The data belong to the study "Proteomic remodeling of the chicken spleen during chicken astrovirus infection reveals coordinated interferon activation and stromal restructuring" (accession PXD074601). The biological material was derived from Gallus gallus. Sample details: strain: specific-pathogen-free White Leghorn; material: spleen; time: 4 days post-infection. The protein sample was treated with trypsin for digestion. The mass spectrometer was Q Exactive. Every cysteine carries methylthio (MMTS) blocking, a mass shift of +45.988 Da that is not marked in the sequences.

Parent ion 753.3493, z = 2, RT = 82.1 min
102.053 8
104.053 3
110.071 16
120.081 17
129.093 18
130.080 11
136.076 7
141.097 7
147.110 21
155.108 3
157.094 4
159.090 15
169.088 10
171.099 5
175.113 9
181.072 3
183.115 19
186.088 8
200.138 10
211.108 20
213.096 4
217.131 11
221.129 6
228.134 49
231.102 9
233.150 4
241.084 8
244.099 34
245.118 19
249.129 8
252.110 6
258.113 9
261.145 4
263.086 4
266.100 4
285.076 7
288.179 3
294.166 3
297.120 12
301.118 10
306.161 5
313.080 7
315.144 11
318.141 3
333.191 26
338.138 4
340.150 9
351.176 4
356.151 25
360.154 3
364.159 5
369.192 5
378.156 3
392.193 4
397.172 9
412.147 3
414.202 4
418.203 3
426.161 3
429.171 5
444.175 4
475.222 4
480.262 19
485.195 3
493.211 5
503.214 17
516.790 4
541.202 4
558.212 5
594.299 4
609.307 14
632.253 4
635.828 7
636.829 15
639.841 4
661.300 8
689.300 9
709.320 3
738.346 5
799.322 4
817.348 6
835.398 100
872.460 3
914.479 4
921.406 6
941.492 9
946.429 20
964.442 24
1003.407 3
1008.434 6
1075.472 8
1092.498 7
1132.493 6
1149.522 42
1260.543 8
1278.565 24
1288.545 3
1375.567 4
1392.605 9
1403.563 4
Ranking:
1) INEGQEPEEFWK: 0.99
Mods: none; Calculated monoisotopic mass: 1504.6834 Da; Error: +0.4 ppm; Share of listed intensity explained: 51%; Bond coverage: 11 of 11; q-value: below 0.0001
Assignments: 835.398 is y6 | 228.134 is b2 | 1149.522 is y9 | 333.191 is y2 | 1278.565 is y10 | 964.442 is y7 | 147.110 is y1 | 211.108 is b2-NH3 | 946.429 is y7-H2O | 480.262 is y3 | 120.081 is imm. F | 503.214 is int PEEF | 159.090 is imm. W | 609.307 is y4 | 200.138 is a2 | 1392.605 is y11 | 397.172 is b4-NH3 | 340.150 is b3-NH3 | 186.088 is int GQ | 1075.472 is y8-NH3 | 1260.543 is y10-H2O | 1092.498 is y8 | 1008.434 is b9-H2O | 1132.493 is y9-NH3 | 738.346 is y5 | 429.171 is int NEGQ | 414.202 is b4 | 444.175 is int EGQE | 418.203 is y6(2+)